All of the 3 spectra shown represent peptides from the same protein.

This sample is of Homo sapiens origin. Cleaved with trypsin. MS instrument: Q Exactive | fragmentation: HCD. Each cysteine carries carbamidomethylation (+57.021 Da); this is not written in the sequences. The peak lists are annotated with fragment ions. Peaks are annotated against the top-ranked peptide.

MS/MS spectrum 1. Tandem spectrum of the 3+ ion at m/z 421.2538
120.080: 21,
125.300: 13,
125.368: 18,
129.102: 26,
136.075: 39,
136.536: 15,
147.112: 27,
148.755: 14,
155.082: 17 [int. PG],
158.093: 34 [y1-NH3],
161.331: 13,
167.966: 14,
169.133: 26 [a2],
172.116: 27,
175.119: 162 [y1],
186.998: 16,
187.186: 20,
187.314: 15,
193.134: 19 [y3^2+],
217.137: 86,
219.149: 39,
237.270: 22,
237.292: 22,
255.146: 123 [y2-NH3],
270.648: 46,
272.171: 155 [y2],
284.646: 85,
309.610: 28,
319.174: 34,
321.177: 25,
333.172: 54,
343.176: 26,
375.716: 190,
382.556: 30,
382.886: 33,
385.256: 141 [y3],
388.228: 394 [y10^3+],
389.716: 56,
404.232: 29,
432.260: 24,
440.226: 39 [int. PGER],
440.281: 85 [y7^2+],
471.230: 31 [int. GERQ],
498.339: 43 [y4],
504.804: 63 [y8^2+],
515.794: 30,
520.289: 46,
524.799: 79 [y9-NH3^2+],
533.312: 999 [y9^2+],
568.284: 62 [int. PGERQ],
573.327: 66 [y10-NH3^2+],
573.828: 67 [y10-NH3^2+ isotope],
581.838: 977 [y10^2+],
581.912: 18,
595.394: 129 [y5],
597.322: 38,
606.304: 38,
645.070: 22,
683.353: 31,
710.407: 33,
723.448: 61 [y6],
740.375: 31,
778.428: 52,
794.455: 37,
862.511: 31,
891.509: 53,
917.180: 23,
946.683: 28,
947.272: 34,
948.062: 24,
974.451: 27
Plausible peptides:
  VPGERQPLLPR, 90%

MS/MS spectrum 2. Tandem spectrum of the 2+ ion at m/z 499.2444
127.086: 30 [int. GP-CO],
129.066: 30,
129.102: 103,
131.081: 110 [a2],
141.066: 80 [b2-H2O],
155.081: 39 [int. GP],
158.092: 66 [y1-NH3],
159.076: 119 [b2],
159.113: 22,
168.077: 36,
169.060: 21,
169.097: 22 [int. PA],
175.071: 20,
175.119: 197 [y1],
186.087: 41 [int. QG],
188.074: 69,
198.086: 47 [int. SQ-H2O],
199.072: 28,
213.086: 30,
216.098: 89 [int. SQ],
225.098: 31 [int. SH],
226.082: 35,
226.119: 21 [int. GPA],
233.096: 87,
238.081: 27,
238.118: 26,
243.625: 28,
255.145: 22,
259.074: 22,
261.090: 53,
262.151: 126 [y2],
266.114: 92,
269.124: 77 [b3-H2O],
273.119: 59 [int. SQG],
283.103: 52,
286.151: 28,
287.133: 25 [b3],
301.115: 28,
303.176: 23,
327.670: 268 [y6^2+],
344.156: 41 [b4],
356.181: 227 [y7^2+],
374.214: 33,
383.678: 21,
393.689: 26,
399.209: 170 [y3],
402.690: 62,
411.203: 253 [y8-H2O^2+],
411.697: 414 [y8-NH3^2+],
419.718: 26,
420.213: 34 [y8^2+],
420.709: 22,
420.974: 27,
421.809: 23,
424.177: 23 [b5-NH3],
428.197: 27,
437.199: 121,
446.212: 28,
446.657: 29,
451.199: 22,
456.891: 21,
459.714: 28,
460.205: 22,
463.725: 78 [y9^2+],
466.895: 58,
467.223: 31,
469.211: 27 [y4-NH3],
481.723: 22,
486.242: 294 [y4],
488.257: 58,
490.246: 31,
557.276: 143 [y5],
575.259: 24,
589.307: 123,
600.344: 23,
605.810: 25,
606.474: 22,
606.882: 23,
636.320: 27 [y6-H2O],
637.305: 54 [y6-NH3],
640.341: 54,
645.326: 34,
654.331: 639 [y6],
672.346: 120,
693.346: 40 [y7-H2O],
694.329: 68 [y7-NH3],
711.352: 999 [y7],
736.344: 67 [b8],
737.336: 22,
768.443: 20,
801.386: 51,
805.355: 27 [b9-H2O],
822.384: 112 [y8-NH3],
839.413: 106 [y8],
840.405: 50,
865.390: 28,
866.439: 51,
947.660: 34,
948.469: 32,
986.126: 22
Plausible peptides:
  ASQGPASHSR, 99%

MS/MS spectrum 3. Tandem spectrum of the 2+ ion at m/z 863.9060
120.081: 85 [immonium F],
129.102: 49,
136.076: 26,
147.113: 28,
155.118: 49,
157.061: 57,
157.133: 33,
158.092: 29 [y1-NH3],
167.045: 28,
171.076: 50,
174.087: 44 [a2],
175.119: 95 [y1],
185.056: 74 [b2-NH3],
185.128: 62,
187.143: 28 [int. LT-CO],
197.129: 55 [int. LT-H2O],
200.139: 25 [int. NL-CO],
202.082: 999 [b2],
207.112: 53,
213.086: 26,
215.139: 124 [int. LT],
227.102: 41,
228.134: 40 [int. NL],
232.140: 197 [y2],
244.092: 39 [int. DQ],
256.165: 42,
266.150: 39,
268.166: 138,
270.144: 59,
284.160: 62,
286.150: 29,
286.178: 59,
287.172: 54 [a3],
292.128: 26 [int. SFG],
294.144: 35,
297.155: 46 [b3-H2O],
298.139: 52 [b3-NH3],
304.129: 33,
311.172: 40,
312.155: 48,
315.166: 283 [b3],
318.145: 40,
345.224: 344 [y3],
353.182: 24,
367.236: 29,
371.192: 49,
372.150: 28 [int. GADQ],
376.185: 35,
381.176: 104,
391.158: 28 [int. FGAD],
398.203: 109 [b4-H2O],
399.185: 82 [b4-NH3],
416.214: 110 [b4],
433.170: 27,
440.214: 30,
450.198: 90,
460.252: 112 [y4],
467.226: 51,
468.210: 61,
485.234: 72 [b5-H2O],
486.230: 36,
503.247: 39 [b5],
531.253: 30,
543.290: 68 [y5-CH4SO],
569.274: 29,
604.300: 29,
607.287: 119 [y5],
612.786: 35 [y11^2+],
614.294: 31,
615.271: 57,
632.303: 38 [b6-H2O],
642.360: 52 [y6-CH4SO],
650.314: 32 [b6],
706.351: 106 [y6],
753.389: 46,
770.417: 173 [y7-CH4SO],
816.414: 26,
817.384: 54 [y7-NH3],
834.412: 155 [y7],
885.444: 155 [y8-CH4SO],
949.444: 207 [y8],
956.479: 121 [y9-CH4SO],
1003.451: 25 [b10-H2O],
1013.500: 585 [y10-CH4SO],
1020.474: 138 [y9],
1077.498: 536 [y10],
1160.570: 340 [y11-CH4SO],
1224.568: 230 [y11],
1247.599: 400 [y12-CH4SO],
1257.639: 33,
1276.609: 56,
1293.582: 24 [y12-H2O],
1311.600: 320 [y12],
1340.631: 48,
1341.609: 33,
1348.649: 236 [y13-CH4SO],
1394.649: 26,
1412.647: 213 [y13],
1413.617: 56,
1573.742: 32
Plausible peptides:
  SNLTSFGADQVM[Oxidation]DLGR, 99%

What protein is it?
Solute carrier family 15 member 3 (SLC15A3, Q8IY34).

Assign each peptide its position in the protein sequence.
VPGERQPLLPR (12-22), SNLTSFGADQVMDLGR (177-192), ASQGPASHSR (566-575).

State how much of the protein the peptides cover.
37 of the 581 residues, or 6%.